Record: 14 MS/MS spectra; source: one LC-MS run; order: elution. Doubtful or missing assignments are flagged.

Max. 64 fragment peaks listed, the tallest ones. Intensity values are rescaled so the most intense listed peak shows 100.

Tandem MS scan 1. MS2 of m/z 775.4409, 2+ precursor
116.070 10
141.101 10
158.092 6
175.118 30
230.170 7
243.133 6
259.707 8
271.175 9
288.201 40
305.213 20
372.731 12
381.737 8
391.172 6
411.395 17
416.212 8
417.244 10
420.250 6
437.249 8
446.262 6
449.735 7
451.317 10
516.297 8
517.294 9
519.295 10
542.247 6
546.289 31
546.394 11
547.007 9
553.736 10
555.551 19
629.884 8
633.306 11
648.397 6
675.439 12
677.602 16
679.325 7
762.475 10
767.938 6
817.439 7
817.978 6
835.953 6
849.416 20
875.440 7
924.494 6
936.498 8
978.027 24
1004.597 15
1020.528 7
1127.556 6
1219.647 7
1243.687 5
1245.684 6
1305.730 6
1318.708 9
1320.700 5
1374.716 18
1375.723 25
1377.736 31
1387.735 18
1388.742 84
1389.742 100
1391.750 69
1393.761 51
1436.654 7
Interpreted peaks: y1-NH3 at 158.092 | y1 at 175.118 | y2-NH3 at 271.175 | y2 at 288.201 | whole tag at 305.213 | y3 at 417.244 | y4 at 546.289 | b2 at 546.394 | b3 at 675.439 | b4 at 762.475 | y7 at 875.440 | b6 at 1004.597
Possible identities:
- K(tmtpro)IESLEEEIR 55%
- (tmtpro)-KIESLEEEIR 40%
Same sequence; the site is what is uncertain.
From protein: Glial fibrillary acidic protein (GFAP, P14136)

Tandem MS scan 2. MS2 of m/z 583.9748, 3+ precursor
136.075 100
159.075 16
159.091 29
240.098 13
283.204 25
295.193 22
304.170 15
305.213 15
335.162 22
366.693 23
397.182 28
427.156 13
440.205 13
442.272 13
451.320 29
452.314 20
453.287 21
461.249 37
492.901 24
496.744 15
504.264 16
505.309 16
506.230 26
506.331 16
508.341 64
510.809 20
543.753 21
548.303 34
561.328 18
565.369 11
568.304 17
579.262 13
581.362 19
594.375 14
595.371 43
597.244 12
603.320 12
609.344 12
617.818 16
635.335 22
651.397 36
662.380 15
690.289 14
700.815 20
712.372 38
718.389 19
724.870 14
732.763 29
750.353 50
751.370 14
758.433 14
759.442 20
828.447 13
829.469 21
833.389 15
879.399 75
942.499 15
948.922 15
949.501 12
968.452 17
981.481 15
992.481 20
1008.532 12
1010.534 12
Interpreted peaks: imm. Y at 136.075 | whole tag at 305.213 | y1 at 451.320 | y2 at 508.341 | y3 at 595.371 | b3 at 635.335 | b4 at 750.353 | y4 at 758.433 | b5 at 879.399 | b6 at 992.481
Possible identities:
- (tmtpro)-DNTN(deam)EIYSGK(tmtpro) 90%
- (tmtpro)-DN(deam)TNEIYSGK(tmtpro) 5%
Same sequence; the site is what is uncertain.
Backbone bonds with an ion: 7 of 9
From protein: Integrin beta-1 (ITGB1, P05556)
Order taken from the database: D1-T3

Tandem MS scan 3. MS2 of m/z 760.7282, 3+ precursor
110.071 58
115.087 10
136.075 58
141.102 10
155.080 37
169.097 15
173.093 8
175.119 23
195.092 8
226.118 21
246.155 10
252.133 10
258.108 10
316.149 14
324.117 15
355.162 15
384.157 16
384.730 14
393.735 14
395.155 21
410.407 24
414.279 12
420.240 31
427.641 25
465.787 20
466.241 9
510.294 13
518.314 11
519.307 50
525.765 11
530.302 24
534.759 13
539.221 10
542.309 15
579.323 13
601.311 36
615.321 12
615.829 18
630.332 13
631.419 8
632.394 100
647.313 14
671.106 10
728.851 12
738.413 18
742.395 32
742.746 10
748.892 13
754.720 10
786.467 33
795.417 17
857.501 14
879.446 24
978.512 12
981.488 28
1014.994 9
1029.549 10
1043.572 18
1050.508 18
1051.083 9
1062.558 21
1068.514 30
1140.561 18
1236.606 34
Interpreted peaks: imm. H at 110.071 | int. PA-CO at 141.102 | int. PG at 155.080 | int. PA at 169.097 | y1 at 175.119 | int. PGA at 226.118 | y2 at 246.155 | int. GAE at 258.108 | int. PGAE at 355.162 | b1 at 420.240 | b2 at 519.307 | y11-H2O(2+) at 525.765 | y5 at 530.302 | y11(2+) at 534.759 | b3 at 632.394 | y14(2+) at 647.313 | p-NH3(3+) at 754.720 | b5 at 786.467 | y8 at 795.417 | b6 at 857.501 | y10 at 981.488 | b8 at 1043.572 | y11-H2O at 1050.508 | y11 at 1068.514 | y13 at 1236.606
Possible identities:
- (tmtpro)-DVLPGAEGPASGEGHAGNLAR picked at isotope +1 99%
Backbone bonds with an ion: 13 of 20
From protein: ATP-binding cassette sub-family A member 2 (ABCA2, Q9BZC7)
Order taken from the database: P4-G5, P9-A10, G12-E13, G14-A16, G17-L19

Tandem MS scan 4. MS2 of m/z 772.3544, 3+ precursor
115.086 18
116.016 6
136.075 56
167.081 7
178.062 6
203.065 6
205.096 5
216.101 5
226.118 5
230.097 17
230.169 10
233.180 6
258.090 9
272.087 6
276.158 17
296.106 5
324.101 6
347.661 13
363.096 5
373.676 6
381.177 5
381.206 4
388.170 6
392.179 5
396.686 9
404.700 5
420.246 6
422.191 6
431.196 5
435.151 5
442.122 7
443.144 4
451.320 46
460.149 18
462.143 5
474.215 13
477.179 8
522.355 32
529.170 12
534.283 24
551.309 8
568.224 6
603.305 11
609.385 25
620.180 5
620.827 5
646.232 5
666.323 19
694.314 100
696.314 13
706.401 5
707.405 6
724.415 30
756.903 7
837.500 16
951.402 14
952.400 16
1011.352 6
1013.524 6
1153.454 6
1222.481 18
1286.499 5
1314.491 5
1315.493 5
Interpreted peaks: imm. Y at 136.075 | int. SD at 203.065 | int. C(cam)P-CO at 230.097 | int. C(cam)P at 258.090 | int. C(cam)Y-CO at 296.106 | int. C(cam)Y at 324.101 | int. C(cam)SD at 363.096 | int. YLD at 392.179 | b1 at 420.246 | y1 at 451.320 | int. PC(cam)SD at 460.149 | y2 at 522.355 | b2 at 534.283 | y3 at 609.385 | int. PC(cam)SDC(cam) at 620.180 | a3 at 666.323 | b3 at 694.314 | y4-H2O at 706.401 | y4-H2O iso1 at 707.405 | y4 at 724.415 | y5 at 837.500 | b5 at 951.402 | b5 iso1 at 952.400 | b7 at 1153.454
Possible identities:
- (tmtpro)-DNC(cam)PC(cam)SDC(cam)YLDSAK(tmtpro) picked at isotope +2 99%
Backbone bonds with an ion: 10 of 13
From protein: Gamma-butyrobetaine dioxygenase (BBOX1, O75936)
Order taken from the database: P4-C5, S6-D7, C8-Y9

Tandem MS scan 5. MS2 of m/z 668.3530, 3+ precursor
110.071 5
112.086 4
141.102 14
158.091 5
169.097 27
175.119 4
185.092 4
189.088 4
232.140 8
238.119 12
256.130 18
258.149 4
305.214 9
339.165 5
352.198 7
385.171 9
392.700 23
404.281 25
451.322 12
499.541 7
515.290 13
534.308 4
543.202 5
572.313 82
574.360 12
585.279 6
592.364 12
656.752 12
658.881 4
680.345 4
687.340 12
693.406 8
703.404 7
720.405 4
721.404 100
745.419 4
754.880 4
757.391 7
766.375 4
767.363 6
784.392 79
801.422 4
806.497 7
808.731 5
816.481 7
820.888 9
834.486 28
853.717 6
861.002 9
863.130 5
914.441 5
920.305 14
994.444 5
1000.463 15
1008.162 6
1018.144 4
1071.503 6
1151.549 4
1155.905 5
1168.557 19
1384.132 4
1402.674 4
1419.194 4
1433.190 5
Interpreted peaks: imm. R-NH3 at 112.086 | int. PA-CO at 141.102 | y1-NH3 at 158.091 | int. PA at 169.097 | y1 at 175.119 | int. PS at 185.092 | int. ST at 189.088 | y2 at 232.140 | int. PAS-H2O at 238.119 | int. PAS at 256.130 | y5(2+) at 258.149 | whole tag at 305.214 | int. PASE at 385.171 | y8(2+) at 392.700 | b1 at 404.281 | y5 at 515.290 | y6 at 572.313 | b3 at 592.364 | y7 at 687.340 | a4 at 693.406 | b4 at 721.404 | y8-H2O at 766.375 | y8-NH3 at 767.363 | y8 at 784.392 | a5 at 806.497 | b5-H2O at 816.481 | b5 at 834.486 | y10 at 1000.463 | y11 at 1071.503 | y12 at 1168.557
Possible identities:
- (tmtpro)-VSTEIPASEPDGPSVGR picked at isotope +1 99%
Backbone bonds with an ion: 12 of 16
From protein: Microtubule-associated protein tau (MAPT, P10636)
Order taken from the database: S2-T3, S8-E9, P13-V15

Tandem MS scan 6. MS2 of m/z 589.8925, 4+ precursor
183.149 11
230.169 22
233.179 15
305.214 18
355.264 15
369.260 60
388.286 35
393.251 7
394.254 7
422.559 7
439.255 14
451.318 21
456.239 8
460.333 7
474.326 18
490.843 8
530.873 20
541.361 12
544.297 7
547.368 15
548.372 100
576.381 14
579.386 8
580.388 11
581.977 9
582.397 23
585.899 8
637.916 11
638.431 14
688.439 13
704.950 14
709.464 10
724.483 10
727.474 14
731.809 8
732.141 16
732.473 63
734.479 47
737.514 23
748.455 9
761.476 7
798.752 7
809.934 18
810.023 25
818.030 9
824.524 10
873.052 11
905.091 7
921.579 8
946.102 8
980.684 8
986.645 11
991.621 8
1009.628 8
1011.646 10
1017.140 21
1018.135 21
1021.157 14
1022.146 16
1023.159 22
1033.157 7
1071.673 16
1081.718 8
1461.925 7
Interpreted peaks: whole tag at 305.214 | b1(2+) at 369.260 | int. PILD at 439.255 | y1 at 451.318 | b3(2+) at 474.326 | y3(2+) at 490.843 | b4(2+) at 530.873 | y4(2+) at 541.361 | y2 at 548.372 | b5-H2O(2+) at 579.386 | b6(2+) at 637.916 | b7(2+) at 688.439 | y7(2+) at 704.950 | b1 at 737.514 | y9(2+) at 810.023 | y3 at 980.684 | y4 at 1081.718
Possible identities:
- (tmtpro)-K(tmtpro)PILDVTK(tmtpro)PK(tmtpro) picked at isotope +1 99%
Backbone bonds with an ion: 7 of 9
From protein: Leucine zipper transcription factor-like protein 1 (LZTFL1, Q9NQ48)
Order taken from the database: P2-I3, D5-V6

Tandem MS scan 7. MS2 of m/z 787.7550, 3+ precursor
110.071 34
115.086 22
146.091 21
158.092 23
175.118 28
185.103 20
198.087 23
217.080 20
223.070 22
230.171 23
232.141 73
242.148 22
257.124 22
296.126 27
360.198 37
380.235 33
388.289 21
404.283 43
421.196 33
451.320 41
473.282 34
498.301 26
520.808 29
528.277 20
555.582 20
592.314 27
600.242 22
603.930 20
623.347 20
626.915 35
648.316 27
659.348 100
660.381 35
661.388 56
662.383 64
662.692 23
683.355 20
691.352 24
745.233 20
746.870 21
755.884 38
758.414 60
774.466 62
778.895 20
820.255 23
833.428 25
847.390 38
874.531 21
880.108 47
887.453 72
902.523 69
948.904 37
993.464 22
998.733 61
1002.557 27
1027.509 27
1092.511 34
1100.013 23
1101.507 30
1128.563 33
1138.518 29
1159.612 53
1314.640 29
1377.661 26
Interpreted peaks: y1-NH3 at 158.092 | y1 at 175.118 | y2 at 232.141 | y3 at 360.198 | b1 at 404.283 | y4 at 473.282 | y11-H2O(2+) at 592.314 | y6 at 659.348 | b3 at 661.388 | y7 at 758.414 | b4 at 774.466 | a5 at 874.531 | y8 at 887.453 | b5 at 902.523 | b7 at 1159.612
Possible identities:
- (tmtpro)-VQELQQQ(deam)SAREVGELQGR picked at isotope +1 65%
- (tmtpro)-VQELQQ(deam)QSAREVGELQGR picked at isotope +1 20%
From protein: Myosin-14 (MYH14, Q7Z406)

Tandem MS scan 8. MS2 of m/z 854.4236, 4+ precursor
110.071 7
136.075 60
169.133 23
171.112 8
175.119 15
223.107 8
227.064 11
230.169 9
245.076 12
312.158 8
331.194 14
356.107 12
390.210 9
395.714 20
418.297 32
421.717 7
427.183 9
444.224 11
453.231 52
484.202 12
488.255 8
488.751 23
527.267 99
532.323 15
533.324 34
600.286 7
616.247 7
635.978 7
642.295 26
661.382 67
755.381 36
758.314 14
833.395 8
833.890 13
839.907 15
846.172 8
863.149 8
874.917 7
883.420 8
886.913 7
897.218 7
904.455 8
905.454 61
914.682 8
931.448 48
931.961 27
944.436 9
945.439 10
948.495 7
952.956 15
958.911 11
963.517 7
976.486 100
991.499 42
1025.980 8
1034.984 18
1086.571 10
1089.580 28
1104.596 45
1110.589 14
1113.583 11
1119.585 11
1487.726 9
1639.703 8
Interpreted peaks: imm. H at 110.071 | imm. Y at 136.075 | int. LG at 171.112 | y1 at 175.119 | int. ED-H2O at 227.064 | int. ED at 245.076 | y4 at 390.210 | b1 at 418.297 | int. PVDD at 427.183 | int. PVDDG at 484.202 | y5 at 527.267 | b2 at 533.324 | y6 at 642.295 | b3 at 661.382 | y7 at 755.381 | b5 at 905.454 | a6 at 948.495 | b6 at 976.486 | y9 at 991.499 | y10-H2O at 1086.571 | b7 at 1089.580 | y10 at 1104.596
Possible identities:
- (tmtpro)-LDQEDALLGSYPVDDGC(cam)RIHVIDHSGAR picked at isotope +2 90%
Backbone bonds with an ion: 13 of 27
From protein: Tubulin-folding cofactor B (TBCB, Q99426)
Order taken from the database: E4-D5, L8-R18, H20-V21, S25-A27

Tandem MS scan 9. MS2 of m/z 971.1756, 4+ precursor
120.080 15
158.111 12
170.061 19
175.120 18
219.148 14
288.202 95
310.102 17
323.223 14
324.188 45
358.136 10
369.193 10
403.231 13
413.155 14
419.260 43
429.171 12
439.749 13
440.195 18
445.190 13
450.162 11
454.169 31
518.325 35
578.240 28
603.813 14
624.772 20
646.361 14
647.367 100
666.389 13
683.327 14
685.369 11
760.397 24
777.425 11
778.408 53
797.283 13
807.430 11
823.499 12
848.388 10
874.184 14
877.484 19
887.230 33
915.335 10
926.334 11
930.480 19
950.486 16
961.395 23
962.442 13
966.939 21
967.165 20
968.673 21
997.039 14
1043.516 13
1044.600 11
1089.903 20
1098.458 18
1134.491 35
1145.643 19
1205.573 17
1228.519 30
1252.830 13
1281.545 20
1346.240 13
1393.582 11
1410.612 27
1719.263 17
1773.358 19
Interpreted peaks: imm. F at 120.080 | y1 at 175.120 | y2 at 288.202 | int. GDQG at 358.136 | y3 at 403.231 | b1 at 419.260 | int. DQGQ at 429.171 | b2 at 518.325 | b3 at 647.367 | b4-H2O at 760.397 | b4 at 778.408 | y7 at 848.388 | b5 at 877.484 | y8 at 962.442 | y10 at 1134.491 | y11 at 1281.545
Possible identities:
- (tmtpro)-NVEMVEGDQGQM(ox)C(cam)INMEWGAFGDNGC(cam)LDDIR picked at isotope +1 45%
- (tmtpro)-NVEMVEGDQGQMC(cam)INM(ox)EWGAFGDNGC(cam)LDDIR picked at isotope +1 45%
Same sequence; the site is what is uncertain.
From protein: Hexokinase-1 (HK1, P19367)

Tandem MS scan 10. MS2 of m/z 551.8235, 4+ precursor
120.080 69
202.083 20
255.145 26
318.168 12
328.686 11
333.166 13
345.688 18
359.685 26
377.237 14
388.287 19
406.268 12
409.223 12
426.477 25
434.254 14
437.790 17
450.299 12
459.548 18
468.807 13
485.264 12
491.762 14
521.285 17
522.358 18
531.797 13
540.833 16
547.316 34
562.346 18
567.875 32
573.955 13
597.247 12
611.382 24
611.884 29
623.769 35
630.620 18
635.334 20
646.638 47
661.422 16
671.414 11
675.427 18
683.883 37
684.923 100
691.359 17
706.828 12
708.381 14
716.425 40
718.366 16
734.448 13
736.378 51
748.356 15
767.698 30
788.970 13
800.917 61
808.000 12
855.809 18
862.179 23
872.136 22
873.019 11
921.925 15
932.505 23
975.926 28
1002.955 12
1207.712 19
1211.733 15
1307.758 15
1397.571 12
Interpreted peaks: imm. F at 120.080 | y2-NH3 at 255.145 | b1 at 434.254 | y5(2+) at 437.790 | b2 at 521.285 | p-NH3(4+) at 547.316 | y7(2+) at 567.875 | y8(2+) at 611.382 | y8(2+) iso1 at 611.884 | b3 at 635.334 | y9(2+) at 684.923 | a4 at 708.381 | b4-H2O at 718.366 | y10(2+) at 734.448 | b4 at 736.378
Possible identities:
- (tmtpro)-ESNTVFSFLGLK(tmtpro)PR picked at isotope +1 99%
Backbone bonds with an ion: 8 of 13
From protein: SH3 domain-binding glutamic acid-rich-like protein 2 (SH3BGRL2, Q9UJC5)
Order taken from the database: F8-L9, G10-R14

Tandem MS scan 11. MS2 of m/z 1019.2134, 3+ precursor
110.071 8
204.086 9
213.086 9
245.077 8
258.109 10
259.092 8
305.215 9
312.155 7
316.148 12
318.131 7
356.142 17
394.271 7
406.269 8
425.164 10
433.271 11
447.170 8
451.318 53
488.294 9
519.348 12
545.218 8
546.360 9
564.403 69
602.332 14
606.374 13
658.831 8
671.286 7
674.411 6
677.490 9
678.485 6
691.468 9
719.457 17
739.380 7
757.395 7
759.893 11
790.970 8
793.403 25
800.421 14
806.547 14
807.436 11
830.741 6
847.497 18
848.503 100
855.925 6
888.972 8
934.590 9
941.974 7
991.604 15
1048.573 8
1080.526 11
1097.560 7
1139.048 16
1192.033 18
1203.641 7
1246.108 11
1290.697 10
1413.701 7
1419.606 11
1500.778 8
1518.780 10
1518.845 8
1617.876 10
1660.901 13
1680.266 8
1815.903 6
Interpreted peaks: int. EQ at 258.109 | int. EE at 259.092 | whole tag at 305.215 | int. SLD at 316.148 | int. SET at 318.131 | int. EPE at 356.142 | b1 at 406.269 | int. SETE at 447.170 | y1 at 451.318 | b2 at 519.348 | y2 at 564.403 | b3 at 606.374 | int. PEESLD at 671.286 | y3 at 677.490 | a4 at 691.468 | b4 at 719.457 | b5 at 848.503 | y5 at 934.590 | y6 at 991.604 | b8 at 1203.641 | b9 at 1290.697 | b11-H2O at 1500.778 | b11 at 1518.780 | y11-H2O at 1518.845 | b12 at 1617.876 | b14-H2O at 1815.903
Possible identities:
- (tmtpro)-TLSLEPEESLDVSETEGEQILK(tmtpro) picked at isotope +1 99%
Backbone bonds with an ion: 14 of 21
From protein: Sorting nexin-16 (SNX16, P57768)
Order taken from the database: P6-E8, L10-D11, S13-E16, E18-Q19

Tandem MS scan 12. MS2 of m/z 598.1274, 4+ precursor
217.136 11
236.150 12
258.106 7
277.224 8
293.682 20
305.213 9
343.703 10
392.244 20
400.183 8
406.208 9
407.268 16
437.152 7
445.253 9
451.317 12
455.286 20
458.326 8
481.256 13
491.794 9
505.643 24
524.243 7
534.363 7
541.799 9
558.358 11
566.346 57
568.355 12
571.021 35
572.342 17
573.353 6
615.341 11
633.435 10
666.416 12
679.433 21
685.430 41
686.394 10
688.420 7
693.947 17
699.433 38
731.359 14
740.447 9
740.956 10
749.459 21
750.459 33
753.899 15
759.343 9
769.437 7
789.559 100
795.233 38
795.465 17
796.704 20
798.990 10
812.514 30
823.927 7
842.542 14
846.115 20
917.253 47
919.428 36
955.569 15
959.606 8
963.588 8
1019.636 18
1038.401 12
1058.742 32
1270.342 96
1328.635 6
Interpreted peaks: whole tag at 305.213 | b1 at 392.244 | int. LPPH at 445.253 | y1 at 451.317 | a3 at 558.358 | y2 at 566.346 | b8(2+) at 572.342 | y15(3+) at 666.416 | y3 at 679.433 | b10(2+) at 685.430 | int. PPHLLQ at 686.394 | b4 at 699.433 | b11-H2O(2+) at 740.447 | b11(2+) at 749.459 | b12(2+) at 798.990 | b5 at 812.514 | y6 at 1019.636
Possible identities:
- (tmtpro)-SPPILPPHLLQVILN(deam)K(tmtpro) picked at isotope +1 90%
Backbone bonds with an ion: 10 of 15
From protein: 5'-AMP-activated protein kinase subunit beta-2 (PRKAB2, O43741)
Order taken from the database: P2-I4, P6-H8

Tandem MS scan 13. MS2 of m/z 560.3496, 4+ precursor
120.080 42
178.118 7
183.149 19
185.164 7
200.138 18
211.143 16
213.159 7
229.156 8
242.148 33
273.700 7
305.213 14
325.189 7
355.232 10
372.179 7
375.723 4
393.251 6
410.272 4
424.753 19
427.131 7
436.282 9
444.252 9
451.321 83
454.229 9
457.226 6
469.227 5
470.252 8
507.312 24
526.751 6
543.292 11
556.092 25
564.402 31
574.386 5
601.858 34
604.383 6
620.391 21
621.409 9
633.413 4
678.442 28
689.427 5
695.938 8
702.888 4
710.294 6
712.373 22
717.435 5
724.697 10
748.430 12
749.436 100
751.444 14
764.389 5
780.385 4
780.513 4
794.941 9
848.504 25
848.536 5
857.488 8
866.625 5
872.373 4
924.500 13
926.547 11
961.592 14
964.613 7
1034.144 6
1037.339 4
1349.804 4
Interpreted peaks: imm. F at 120.080 | int. PI-CO at 183.149 | int. VL-CO at 185.164 | int. PI at 211.143 | int. VL at 213.159 | int. LQ at 242.148 | whole tag at 305.213 | int. PIN at 325.189 | int. LQL at 355.232 | y5-NH3(2+) at 436.282 | y1 at 451.321 | b2 at 507.312 | y2 at 564.402 | b3 at 620.391 | y3 at 678.442 | b4 at 749.436 | b5 at 848.504 | b6 at 961.592 | b9 at 1349.804
Possible identities:
- (tmtpro)-TTLEVLQLFPINIK(tmtpro) picked at isotope +1 99%
Backbone bonds with an ion: 9 of 13
From protein: E3 ubiquitin-protein ligase UBR4 (UBR4, Q5T4S7)
Order taken from the database: T1-T2, Q7-F9, P10-I11

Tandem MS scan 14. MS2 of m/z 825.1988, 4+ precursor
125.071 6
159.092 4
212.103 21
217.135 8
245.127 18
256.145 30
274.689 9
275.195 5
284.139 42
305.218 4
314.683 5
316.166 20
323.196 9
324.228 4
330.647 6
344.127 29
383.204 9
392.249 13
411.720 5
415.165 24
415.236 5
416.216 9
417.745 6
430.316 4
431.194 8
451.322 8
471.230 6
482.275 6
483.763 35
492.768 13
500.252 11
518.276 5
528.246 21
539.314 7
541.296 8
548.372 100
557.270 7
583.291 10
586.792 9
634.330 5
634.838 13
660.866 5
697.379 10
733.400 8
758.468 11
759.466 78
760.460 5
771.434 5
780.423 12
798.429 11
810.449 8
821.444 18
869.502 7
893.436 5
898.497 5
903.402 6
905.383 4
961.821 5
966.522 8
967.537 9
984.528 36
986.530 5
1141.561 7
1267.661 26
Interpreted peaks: imm. W at 159.092 | y2(2+) at 274.689 | int. ALM at 316.166 | y3-NH3(2+) at 323.196 | int. PMD at 344.127 | int. PWV at 383.204 | b1 at 392.249 | int. PMDA at 415.165 | int. MDAL at 431.194 | y1 at 451.322 | int. PWVV at 482.275 | int. PMDAL at 528.246 | b2 at 539.314 | y2 at 548.372 | b4 at 697.379 | y4 at 759.466 | b5-H2O at 780.423 | b5 at 798.429 | b7-H2O at 966.522 | b7 at 984.528 | b9 at 1267.661
Possible identities:
- (tmtpro)-SFGTTVSPWVVPMDALMPFAVPNPK(tmtpro) picked at isotope +1 90%
Backbone bonds with an ion: 9 of 24
From protein: Fumarylacetoacetase (FAH, P16930)
Order taken from the database: G3-T4, V6-S7, P8-W9, V10-V21, P22-N23

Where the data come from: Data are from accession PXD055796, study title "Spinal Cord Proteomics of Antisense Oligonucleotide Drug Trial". Sample organism: Homo sapiens. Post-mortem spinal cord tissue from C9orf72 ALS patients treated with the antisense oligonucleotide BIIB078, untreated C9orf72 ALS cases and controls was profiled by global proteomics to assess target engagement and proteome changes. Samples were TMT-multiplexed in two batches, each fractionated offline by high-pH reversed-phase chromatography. The sample: run type: fraction series; material: spinal cord tissue; extract: high-pH reversed-phase peptide fraction; fraction: 49. Digested with trypsin. Instrument used: Orbitrap Astral. Fragmentation used: HCD.